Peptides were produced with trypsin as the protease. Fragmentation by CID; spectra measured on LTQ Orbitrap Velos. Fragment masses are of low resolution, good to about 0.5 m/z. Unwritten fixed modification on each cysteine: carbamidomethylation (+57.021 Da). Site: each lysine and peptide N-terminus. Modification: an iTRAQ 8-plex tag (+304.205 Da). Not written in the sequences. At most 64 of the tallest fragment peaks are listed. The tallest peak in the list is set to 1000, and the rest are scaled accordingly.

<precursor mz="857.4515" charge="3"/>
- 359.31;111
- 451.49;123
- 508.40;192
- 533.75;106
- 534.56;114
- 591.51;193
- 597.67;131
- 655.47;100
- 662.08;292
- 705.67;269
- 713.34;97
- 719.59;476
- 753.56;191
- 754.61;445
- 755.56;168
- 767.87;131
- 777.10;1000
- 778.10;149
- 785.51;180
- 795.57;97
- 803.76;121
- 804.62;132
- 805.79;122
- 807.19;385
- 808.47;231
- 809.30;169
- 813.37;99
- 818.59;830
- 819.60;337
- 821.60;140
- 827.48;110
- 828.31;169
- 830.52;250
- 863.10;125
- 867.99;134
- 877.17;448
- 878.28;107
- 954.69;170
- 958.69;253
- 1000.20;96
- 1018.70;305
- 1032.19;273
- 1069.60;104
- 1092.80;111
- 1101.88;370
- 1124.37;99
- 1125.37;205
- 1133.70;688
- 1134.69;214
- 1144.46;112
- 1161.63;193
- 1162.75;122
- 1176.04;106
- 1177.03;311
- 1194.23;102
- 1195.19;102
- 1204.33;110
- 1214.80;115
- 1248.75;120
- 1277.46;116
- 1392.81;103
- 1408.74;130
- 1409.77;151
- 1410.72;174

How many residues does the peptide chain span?
Peptide length = 14 residues.

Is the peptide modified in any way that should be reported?
Yes. Mods: oxidation on M12.

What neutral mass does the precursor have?
2569.333 Da, where the mass equals 3 times (m/z − 1.00728).

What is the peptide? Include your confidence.
  AKEEQQDDTVYM(+15.99)GK	high

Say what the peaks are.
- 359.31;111 [?]
- 451.49;123 [y1+]
- 508.40;192 [y2+]
- 533.75;106 [?]
- 534.56;114 [?]
- 591.51;193 [?]
- 597.67;131 [?]
- 655.47;100 [y3+]
- 662.08;292 [b6++]
- 705.67;269 [?]
- 713.34;97 [?]
- 719.59;476 [b7++]
- 753.56;191 [?]
- 754.61;445 [?]
- 755.56;168 [?]
- 767.87;131 [?]
- 777.10;1000 [b8++]
- 778.10;149 [?]
- 785.51;180 [?]
- 795.57;97 [?]
- 803.76;121 [?]
- 804.62;132 [?]
- 805.79;122 [?]
- 807.19;385 [?]
- 808.47;231 [?]
- 809.30;169 [?]
- 813.37;99 [?]
- 818.59;830 [y4+]
- 819.60;337 [y4+ iso1]
- 821.60;140 [?]
- 827.48;110 [b9++]
- 828.31;169 [?]
- 830.52;250 [?]
- 863.10;125 [?]
- 867.99;134 [?]
- 877.17;448 [b10++]
- 878.28;107 [?]
- 954.69;170 [?]
- 958.69;253 [b11++]
- 1000.20;96 [?]
- 1018.70;305 [y6+]
- 1032.19;273 [b12++]
- 1069.60;104 [?]
- 1092.80;111 [?]
- 1101.88;370 [?]
- 1124.37;99 [?]
- 1125.37;205 [?]
- 1133.70;688 [y7+]
- 1134.69;214 [y7+ iso1]
- 1144.46;112 [?]
- 1161.63;193 [?]
- 1162.75;122 [?]
- 1176.04;106 [?]
- 1177.03;311 [?]
- 1194.23;102 [?]
- 1195.19;102 [?]
- 1204.33;110 [?]
- 1214.80;115 [?]
- 1248.75;120 [y8+]
- 1277.46;116 [?]
- 1392.81;103 [?]
- 1408.74;130 [?]
- 1409.77;151 [?]
- 1410.72;174 [?]

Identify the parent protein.
Dynactin subunit 1 (Dctn1, P28023, Rattus norvegicus), residues 1236 to 1249; number of other genes with the same peptide: 1.

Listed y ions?
y1, y2, y3, y4, y6, y7 and y8.